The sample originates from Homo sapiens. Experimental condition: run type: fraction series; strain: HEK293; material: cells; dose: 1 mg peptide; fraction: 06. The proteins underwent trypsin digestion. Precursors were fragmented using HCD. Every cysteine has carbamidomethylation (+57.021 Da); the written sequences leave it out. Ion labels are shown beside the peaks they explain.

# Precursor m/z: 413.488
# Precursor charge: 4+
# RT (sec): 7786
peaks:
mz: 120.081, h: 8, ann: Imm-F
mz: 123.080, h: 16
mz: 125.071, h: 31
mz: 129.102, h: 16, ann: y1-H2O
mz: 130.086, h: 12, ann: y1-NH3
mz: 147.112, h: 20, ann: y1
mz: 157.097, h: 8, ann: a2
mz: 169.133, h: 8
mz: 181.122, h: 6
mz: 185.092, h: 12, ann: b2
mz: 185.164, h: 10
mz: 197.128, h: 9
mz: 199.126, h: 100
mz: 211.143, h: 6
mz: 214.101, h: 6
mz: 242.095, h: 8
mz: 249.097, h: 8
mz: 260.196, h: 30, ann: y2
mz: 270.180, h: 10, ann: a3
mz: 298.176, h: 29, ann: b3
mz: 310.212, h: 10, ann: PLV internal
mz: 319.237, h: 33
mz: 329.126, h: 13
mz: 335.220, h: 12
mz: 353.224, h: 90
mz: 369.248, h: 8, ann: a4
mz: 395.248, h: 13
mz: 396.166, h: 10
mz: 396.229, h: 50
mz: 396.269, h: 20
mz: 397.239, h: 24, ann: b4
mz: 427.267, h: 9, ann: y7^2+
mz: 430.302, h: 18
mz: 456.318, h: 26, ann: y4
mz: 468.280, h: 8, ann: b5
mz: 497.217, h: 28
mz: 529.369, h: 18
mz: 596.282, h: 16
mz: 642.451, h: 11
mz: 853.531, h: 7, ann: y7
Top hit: SPLVAAMQHFLPVLK (prob. 99%)
Formula: C78H127N19O18S
Monoisotopic mass: 1649.9327 Da
Share of listed intensity explained: 30%
Organism: Homo sapiens
Stretches of unproven order: S1-P2, A6-Q8, H9-L11, P12-V13